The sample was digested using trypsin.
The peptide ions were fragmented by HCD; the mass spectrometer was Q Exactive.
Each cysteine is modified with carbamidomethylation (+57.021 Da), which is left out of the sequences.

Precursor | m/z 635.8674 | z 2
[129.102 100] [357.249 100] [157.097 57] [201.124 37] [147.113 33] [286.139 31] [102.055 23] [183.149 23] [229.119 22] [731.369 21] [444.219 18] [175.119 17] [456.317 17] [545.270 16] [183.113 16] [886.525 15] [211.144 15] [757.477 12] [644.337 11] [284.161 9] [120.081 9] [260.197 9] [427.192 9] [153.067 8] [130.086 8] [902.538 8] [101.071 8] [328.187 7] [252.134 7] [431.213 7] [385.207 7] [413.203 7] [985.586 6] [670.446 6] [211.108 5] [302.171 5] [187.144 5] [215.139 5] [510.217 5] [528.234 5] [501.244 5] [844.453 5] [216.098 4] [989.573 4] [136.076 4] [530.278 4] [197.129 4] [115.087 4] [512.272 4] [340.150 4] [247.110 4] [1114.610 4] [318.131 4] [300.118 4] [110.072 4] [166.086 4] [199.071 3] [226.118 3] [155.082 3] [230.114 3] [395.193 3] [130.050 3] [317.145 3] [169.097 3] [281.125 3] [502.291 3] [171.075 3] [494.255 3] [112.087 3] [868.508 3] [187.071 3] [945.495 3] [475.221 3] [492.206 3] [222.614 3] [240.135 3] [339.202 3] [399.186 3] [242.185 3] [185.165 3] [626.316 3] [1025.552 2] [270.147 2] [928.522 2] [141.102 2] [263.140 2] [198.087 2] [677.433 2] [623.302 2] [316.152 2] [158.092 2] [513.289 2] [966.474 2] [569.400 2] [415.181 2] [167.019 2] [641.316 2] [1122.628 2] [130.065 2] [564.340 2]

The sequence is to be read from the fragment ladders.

At charge 2+, a precursor m/z of 635.8674 gives a neutral mass of 1269.720 Da.

The y-ion series, read from the C-terminus, with a start of 19.018 (water plus a proton):
y1 147.113: +128.095 = K
y2 260.197: +113.084 = L/I
y3 357.249: +97.052 = P
y4 456.317: +99.068 = V
y5 569.400: +113.083 = L/I
y6 670.446: +101.046 = T
y7 757.477: +87.031 = S
y8 886.525: +129.048 = E
y9 985.586: +99.061 = V
Gap between the last y ion and the whole peptide (MH+): 285.14 = a gap consistent with E + R, or V + W

For the b series, read from the N-terminus and start from a proton (1.007):
b(n) 157.097: +156.090 = a gap consistent with R, or G + V
b(n) 286.139: +129.042 = E
b(n) 385.207: +99.068 = V

These steps get as far as <gap 156.090>EVESTLVPLK, leaving the gaps open. L stands for leucine or isoleucine, which have the same mass.

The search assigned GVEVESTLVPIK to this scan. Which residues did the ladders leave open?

156.090 = GV (calculated 156.090)
Peptide mass: 1269.718 Da (calculated).

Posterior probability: 99%
Annotated peaks:
102.055,Imm-E
129.102,a2
130.086,y1-NH3
147.113,y1
157.097,b2
183.149,PI-CO internal
187.144,TL-CO internal
197.129,VP internal
201.124,VE-CO internal
211.108,VE-H2O internal
211.144,PI internal
215.139,TL internal
229.119,VE internal
242.185,y2-H2O
260.197,y2
284.161,STL-H2O internal
286.139,b3
300.118,EST-H2O internal
302.171,STL internal
316.152,VES internal
318.131,EST internal
328.187,VEV internal
357.249,y3
385.207,b4
431.213,ESTL internal
456.317,y4
569.400,y5
670.446,y6
757.477,y7
868.508,y8-H2O
886.525,y8
985.586,y9